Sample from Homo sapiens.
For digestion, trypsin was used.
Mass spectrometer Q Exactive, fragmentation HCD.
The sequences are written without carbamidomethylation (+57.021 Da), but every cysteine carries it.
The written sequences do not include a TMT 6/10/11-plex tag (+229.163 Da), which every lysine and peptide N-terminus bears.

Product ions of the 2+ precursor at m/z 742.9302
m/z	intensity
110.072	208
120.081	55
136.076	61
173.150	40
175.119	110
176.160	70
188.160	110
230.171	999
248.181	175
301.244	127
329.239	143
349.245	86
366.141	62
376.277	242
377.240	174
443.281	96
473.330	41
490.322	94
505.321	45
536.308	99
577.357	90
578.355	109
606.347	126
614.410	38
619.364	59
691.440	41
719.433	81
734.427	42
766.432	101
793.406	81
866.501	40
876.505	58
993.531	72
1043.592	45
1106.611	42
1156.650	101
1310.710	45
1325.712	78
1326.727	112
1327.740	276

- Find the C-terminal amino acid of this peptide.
  K, that is, lysine.

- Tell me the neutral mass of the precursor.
  A neutral mass of 1483.846 Da follows from (m/z − 1.00728) × 2.

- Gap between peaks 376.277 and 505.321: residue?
  The gap amounts to 129.044; the matching residue is glutamate (E) at residue mass 129.043.

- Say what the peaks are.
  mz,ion
376.277,y1+
505.321,y2+
619.364,y3+
766.432,y4+
329.239,b1+
443.281,b2+
606.347,b3+
719.433,b4+
866.501,b5+
301.244,a1+
578.355,a3+
691.440,a4+
120.081,immonium F
136.076,immonium Y
230.171,cleaved tag

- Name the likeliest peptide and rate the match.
  VNYIFNEK - 99%

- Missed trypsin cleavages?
  No missed sites.